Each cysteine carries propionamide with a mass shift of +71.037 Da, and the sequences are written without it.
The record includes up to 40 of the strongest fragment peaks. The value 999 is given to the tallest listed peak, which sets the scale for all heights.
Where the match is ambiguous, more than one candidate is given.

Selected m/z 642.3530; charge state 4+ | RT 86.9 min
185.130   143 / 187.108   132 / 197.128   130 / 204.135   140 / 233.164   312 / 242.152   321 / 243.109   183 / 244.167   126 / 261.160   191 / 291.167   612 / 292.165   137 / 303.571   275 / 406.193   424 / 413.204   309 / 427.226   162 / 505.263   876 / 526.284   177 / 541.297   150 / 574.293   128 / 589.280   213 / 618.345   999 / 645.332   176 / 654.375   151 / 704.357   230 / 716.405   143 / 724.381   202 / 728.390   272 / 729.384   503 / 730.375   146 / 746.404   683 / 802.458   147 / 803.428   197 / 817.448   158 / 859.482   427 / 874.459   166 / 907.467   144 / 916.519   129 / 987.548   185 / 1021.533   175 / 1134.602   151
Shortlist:
1. LANQFAVYKPVTDLFLQLVDSGK [very strong, 99%]
Chemical formula: C120H188N28O34
Monoisotopic mass: 2565.3843 Da
Bonds covered: 14 of 22
Precursor neutral mass: 2565.383 Da
Order not fixed by the main ion series: L1-A2, V7-Y8, K9-D13, L14-F15, G22-K23
Ions assigned:
185.130 b2
187.108 y2-NH3
197.128 int. PV
204.135 y2
233.164 int. LF-CO
242.152 int. LQ
243.109 int. NQ
261.160 int. LF
291.167 y3
292.165 int. YK
406.193 y4
413.204 int. PVTD
427.226 b4
505.263 y5
526.284 int. PVTDL
574.293 b5
618.345 y6
645.332 b6
724.381 b13^2+
728.390 y7-H2O
729.384 y7-NH3
746.404 y7
859.482 y8
907.467 b8
1134.602 y20^2+

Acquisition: The sample was taken from Bos taurus. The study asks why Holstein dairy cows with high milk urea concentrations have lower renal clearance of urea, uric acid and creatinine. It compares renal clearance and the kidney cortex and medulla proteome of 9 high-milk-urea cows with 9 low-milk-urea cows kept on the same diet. Conditions of this sample: strain: German Holstein; material: kidney cortex and medulla; medium: total mixed ration, 15% crude protein. The proteins underwent trypsin digestion. Instrument used: Q Exactive HF.